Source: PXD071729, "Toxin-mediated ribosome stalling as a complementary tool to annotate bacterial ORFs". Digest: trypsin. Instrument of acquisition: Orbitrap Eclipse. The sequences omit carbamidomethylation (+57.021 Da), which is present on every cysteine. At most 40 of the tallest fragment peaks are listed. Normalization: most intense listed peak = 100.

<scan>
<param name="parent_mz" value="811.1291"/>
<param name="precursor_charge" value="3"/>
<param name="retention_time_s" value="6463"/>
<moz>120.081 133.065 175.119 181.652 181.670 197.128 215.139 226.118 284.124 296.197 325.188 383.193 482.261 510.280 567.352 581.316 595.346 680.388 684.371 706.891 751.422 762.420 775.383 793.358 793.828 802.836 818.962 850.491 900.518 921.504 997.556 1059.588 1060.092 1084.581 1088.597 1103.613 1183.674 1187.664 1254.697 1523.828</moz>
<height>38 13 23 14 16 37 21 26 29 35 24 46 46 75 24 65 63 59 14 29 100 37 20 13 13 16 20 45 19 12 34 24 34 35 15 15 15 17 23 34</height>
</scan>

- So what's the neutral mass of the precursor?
  Computed: 2430.365 Da. Method: (m/z − 1.00728) × 3.

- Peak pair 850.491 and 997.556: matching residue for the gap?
  The gap amounts to 147.065; the matching residue is phenylalanine (F) at residue mass 147.068.

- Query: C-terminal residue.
  Arginine (R).

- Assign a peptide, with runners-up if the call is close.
  LTVPGEVVLPTAGLSFVAVAPTHR
How sure: 0.99
Not ruled out: none close

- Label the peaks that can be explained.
  175.119 [y1 +R], 510.280 [y4 +PTH], 581.316 [y5 +A], 680.388 [y6 +V], 751.422 [y7 +A], 850.491 [y8 +V], 997.556 [y9 +F], 1084.581 [y10 +S], 1254.697 [y12 +GL], 1523.828 [y15 +PTA], 762.420 [y15++], 818.962 [y16++ +L], 1059.588 [y21++], 215.139 [b2 +LT], 197.128 [b2-H2O], 296.197 [b3-H2O], 284.124 [int(PGE)], 383.193 [int(VPGE)], 482.261 [int(PGEVV)], 595.346 [int(PGEVVL)], 120.081 [immonium F], 1060.092 [y21++ iso1]

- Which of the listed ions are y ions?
  y1, y4, y5, y6, y7, y8, y9, y10, y12, y15, y16 and y21.